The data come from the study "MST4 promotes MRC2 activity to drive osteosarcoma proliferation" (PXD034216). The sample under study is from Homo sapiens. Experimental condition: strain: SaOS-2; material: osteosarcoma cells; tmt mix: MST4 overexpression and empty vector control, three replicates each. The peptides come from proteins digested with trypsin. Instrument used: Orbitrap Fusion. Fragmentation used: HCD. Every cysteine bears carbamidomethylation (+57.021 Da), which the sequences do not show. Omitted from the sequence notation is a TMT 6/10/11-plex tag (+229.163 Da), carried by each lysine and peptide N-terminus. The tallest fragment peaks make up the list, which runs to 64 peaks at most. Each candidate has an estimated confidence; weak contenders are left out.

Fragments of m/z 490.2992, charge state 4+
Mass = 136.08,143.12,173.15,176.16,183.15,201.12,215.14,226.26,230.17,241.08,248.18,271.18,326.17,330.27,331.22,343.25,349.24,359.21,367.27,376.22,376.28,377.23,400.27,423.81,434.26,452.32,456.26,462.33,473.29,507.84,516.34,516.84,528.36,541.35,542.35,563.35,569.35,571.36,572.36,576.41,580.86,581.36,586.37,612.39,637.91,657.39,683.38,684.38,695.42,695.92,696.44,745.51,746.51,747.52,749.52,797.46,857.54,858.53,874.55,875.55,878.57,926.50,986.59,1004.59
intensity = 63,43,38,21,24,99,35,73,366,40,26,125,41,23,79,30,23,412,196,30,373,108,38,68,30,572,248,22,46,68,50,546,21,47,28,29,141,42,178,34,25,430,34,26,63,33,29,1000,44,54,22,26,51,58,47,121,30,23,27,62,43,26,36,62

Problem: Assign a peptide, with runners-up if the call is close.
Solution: EPIDIEEGIKK (0.99)

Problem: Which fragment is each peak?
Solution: 230.17 = cleaved tag, 326.17 = int. PID, 331.22 = a1, 359.21 = b1, 367.27 = y2^2, 376.28 = y1, 423.81 = y3^2, 452.32 = y4^2, 456.26 = b2, 507.84 = y5-18^2, 516.84 = y5^2, 541.35 = a3, 569.35 = b3, 572.36 = y6-18^2, 581.36 = y6^2, 637.91 = y7^2, 684.38 = b4, 695.42 = y8^2, 695.92 = y8^2 isotope, 797.46 = b5, 926.50 = b6

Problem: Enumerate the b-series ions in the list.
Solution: b1, b2, b3, b4, b5 and b6.

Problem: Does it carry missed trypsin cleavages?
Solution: 1 left uncut: after K10.

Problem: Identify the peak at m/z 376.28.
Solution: m/z 376.28 is y1: the last residue (K), charge 1+.